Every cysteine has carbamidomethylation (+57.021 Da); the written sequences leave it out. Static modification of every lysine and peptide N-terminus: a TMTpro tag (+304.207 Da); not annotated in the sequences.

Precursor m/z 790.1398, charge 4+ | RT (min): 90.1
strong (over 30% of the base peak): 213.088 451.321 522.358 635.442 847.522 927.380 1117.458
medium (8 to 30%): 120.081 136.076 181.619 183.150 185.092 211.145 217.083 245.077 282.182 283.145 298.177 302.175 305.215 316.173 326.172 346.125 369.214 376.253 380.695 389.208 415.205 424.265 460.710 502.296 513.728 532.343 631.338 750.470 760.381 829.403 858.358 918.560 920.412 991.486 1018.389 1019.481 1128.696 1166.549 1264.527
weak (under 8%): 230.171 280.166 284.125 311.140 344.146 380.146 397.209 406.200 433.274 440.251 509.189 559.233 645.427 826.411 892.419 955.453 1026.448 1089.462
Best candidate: AGS[Phospho]EECVFYTDEVASPLAPDLAK, 0.99
Formula: C124[13C]14H216N27[15N]4O48PS | Calculated monoisotopic mass: 3156.5223 Da | Matched intensity: 80% | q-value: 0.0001 | Source protein: Protein MTSS 2 (Mtss2, Q6P9S0) | Location: 573-595
Fragment annotation: 120.081: imm. F, 136.076: imm. Y, 183.150: PL-CO internal, 185.092: SP internal, 211.145: PL internal, 213.088: PD internal, 217.083: TD internal, 245.077: DE internal, 280.166: SPL-H2O internal, 282.182: PLA internal, 283.145: FY-CO internal, 284.125: APD internal, 298.177: SPL internal, 305.215: intact tag, 311.140: FY internal, 326.172: PDL internal, 344.146: DEV internal, 346.125: TDE internal, 369.214: ASPL internal, 376.253: b1, 380.146: YTD internal, 397.209: LAPD internal, 424.265: y5 2+, 433.274: b2, 451.321: y1, 502.296: b3-H3PO4, 509.189: YTDE internal, 522.358: y2, 631.338: b4-H3PO4, 635.442: y3, 750.470: y4, 760.381: b5-H3PO4, 847.522: y5, 858.358: b5, 918.560: y6, 920.412: b6-H3PO4, 1018.389: b6, 1019.481: b7-H3PO4, 1089.462: a7, 1117.458: b7, 1128.696: y8, 1166.549: b8-H3PO4, 1264.527: b8

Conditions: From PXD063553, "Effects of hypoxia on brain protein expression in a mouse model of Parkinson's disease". The sample was sourced from Mus musculus. Experimental condition: strain: C57BL/6J; material: substantia nigra; extract: phosphopeptide enrichment (Fe-NTA); method: TMTpro multiplex, Orbitrap LC-MS/MS; mixed conditions: alpha-synuclein monomer or preformed fibril injection, normoxia (21% oxygen) or hypoxia (11% oxygen). Digestion enzyme: trypsin. Fragmentation mode: HCD.